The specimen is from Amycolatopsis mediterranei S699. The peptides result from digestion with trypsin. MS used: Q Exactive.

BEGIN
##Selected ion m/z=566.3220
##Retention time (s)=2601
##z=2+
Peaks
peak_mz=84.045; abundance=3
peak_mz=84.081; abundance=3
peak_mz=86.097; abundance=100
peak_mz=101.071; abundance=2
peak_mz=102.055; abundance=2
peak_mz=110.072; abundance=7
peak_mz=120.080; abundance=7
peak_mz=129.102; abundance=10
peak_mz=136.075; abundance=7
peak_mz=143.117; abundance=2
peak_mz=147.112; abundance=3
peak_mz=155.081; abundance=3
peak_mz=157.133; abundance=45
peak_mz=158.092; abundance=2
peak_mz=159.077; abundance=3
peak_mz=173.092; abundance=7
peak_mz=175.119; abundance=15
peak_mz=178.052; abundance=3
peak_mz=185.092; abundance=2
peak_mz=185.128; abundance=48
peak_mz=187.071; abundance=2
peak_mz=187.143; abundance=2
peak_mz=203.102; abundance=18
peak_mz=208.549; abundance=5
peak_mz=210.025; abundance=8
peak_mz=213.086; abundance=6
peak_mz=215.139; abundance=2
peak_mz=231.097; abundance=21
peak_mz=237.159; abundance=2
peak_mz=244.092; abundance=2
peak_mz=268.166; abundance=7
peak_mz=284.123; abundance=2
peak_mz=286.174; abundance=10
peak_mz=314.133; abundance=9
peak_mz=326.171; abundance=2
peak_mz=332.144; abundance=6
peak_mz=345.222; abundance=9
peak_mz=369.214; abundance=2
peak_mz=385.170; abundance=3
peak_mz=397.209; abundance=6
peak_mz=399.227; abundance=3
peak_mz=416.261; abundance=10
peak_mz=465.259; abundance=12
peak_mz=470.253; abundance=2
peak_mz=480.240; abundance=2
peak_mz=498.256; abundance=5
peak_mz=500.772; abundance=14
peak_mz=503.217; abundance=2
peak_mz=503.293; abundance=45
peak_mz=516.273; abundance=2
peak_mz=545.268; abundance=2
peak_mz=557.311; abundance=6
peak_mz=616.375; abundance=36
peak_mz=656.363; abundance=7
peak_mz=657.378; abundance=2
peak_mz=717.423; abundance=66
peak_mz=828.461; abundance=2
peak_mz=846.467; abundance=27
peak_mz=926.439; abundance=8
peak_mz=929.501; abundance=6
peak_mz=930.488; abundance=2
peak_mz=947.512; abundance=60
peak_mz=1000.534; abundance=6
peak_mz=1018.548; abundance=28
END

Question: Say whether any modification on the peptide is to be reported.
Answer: No, none.

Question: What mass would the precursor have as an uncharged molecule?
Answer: 1130.629 Da; that is (m/z − 1.00728) times 2.

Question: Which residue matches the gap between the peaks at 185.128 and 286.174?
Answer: Taking the difference yields 101.046, in agreement with threonine (T), residue mass 101.048.

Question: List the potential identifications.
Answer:
1) IATETLSAGLR | near certain

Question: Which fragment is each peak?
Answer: 84.045 imm. E-H2O | 86.097 imm. L/I | 102.055 imm. E | 155.081 internal AT-H2O | 157.133 a2 | 158.092 y1-NH3 | 159.077 internal SA | 173.092 internal AT | 175.119 y1 | 185.128 b2 | 187.143 internal TL-CO | 203.102 internal TE-CO | 213.086 internal TE-H2O | 215.139 internal TL | 231.097 internal TE | 268.166 b3-H2O | 286.174 b3 | 314.133 internal TET-H2O | 332.144 internal TET | 345.222 y3 | 397.209 b4-H2O | 416.261 y4 | 465.259 y9-H2O 2+ | 498.256 b5-H2O | 500.772 y10-H2O 2+ | 503.293 y5 | 557.311 prec-H2O 2+ | 616.375 y6 | 717.423 y7 | 828.461 y8-H2O | 846.467 y8 | 929.501 y9-H2O | 930.488 y9-NH3 | 947.512 y9 | 1000.534 y10-H2O | 1018.548 y10

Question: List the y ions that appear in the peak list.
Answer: y1, y3, y4, y5, y6, y7, y8, y9 and y10.

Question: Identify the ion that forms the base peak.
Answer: m/z 86.097: imm. L/I, the immonium ion of leucine or isoleucine.